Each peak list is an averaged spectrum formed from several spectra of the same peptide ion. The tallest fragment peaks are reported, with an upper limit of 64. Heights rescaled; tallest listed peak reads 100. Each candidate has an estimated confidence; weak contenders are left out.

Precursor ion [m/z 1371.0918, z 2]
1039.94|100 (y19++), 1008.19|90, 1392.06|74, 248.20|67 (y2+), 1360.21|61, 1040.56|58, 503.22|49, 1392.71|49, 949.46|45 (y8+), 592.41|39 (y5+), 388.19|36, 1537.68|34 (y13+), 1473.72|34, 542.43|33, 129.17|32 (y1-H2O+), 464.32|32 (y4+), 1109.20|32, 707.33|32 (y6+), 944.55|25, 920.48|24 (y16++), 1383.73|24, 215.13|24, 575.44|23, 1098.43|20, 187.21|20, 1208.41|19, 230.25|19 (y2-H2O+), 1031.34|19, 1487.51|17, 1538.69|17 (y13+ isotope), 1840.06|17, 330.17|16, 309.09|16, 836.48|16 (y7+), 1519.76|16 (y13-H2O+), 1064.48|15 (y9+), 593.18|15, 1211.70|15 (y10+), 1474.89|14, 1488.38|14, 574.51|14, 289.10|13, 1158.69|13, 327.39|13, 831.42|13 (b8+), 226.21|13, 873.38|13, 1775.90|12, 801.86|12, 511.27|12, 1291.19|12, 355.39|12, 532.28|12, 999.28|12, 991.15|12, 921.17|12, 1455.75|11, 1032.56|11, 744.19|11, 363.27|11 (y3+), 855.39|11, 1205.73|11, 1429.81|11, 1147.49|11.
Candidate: MDVDSDPAASSKPTQM[Oxidation]DLEDQTDTK
Estimated probability: 0.99
Modifications: oxidation on M16
Molecular formula: C109H177N29O49S2
Residues the ladder does not order: M1-D6, P7-A8, S10-K12, P13-Q15, T24-K25

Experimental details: The origin of the sample is Zea mays. The peptide ions were fragmented by HCD. Expect fragment mass errors of up to 0.5 m/z.